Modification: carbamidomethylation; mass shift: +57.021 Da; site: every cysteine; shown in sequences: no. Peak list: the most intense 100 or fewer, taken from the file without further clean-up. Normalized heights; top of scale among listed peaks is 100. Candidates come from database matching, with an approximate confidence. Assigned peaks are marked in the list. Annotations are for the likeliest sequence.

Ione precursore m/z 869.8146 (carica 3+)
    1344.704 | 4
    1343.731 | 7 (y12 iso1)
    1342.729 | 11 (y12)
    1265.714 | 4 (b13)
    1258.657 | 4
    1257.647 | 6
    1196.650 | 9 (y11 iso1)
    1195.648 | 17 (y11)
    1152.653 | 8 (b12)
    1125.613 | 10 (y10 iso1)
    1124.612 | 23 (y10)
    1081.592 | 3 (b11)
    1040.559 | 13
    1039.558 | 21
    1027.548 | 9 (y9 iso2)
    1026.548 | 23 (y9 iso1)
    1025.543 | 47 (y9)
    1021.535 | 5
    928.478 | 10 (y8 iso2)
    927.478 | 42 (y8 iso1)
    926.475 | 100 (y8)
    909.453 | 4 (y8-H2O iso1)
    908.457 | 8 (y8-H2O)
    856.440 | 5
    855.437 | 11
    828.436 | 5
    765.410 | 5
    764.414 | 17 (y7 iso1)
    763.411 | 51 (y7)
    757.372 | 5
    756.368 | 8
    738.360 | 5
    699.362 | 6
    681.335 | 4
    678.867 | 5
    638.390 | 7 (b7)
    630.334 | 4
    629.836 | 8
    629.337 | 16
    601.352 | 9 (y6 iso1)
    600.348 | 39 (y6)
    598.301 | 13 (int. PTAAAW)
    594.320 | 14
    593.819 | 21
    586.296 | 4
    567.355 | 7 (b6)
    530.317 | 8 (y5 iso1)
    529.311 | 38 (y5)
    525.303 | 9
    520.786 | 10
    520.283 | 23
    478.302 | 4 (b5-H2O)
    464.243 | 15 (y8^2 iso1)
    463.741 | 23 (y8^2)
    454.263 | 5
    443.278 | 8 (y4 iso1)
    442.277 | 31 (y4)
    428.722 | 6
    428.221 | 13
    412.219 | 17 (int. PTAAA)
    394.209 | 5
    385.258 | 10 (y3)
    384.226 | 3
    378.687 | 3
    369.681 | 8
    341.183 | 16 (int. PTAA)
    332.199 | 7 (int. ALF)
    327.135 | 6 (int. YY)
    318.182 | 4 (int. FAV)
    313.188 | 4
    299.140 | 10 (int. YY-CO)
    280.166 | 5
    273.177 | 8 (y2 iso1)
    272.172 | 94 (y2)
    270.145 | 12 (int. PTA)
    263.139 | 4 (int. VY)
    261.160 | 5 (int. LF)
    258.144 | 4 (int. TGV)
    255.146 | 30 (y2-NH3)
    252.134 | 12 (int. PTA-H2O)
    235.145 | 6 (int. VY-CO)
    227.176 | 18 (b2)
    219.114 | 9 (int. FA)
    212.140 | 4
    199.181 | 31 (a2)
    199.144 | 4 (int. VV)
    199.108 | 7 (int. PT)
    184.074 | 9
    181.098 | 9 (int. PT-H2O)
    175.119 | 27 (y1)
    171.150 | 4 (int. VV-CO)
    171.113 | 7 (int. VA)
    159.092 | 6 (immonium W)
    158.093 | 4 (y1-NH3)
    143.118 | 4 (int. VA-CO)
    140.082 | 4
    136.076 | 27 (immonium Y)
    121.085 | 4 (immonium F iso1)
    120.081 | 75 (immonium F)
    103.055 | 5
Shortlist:
1) ILPTAAAWTGVALFAVVYYASGIPR [0.99]
PTMs: none
Formula: C126H191N29O31
Monoisotopic mass: 2606.4261 Da
Intensity explained: 79%
Backbone bonds with an ion: 17 of 24
Source protein: Cytochrome b-c1 complex subunit 10, mitochondrial (NCU16844, V5IP95)
Position in protein: 39-63
Species: Neurospora crassa
Measured neutral mass: 2606.422 Da
Stretches of unproven order: P3-A6, W8-V11

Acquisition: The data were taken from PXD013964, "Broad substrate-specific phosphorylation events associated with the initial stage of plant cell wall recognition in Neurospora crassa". Organism(s): Neurospora crassa. Sample conditions: strain: FGSC 2489; genotype: wild type; medium: Vogel's salts, pre-grown on 2% sucrose; treatment: cellobiose; dose: 0.5%; time: 2 minute. The digesting enzyme was trypsin. Note that the instrument was Q Exactive.